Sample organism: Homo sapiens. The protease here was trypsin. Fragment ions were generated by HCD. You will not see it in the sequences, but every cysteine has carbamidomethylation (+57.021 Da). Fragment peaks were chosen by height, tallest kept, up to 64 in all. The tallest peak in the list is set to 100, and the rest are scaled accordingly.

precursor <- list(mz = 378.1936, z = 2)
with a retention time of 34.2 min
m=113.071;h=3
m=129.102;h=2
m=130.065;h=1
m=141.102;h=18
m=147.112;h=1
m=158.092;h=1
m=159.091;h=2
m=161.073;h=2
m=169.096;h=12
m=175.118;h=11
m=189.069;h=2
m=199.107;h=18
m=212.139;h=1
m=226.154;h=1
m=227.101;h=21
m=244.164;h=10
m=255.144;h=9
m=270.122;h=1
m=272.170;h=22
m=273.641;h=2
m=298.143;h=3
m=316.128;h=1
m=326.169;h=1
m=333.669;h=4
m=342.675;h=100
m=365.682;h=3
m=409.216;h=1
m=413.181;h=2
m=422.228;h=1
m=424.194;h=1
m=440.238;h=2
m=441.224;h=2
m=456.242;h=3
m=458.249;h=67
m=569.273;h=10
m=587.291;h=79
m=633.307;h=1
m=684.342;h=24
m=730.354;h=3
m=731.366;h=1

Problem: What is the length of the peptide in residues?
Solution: Its length is 6 residues.

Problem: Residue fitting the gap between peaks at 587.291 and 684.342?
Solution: The two peaks differ by 97.051; this matches proline (P), residue mass 97.053.

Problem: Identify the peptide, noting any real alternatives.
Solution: APEWPR
Estimated confidence: high, 99%

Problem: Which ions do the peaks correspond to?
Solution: 141.10 -> a2 | 158.09 -> y1-17 | 159.09 -> immonium W | 169.10 -> b2 | 175.12 -> y1 | 199.11 -> int PE-28 | 227.10 -> int PE | 255.14 -> y2-17 | 272.17 -> y2 | 316.13 -> int EW | 333.67 -> y5-18(2+) | 342.68 -> y5(2+) | 413.18 -> int PEW | 440.24 -> y3-18 | 441.22 -> y3-17 | 458.25 -> y3 | 587.29 -> y4 | 684.34 -> y5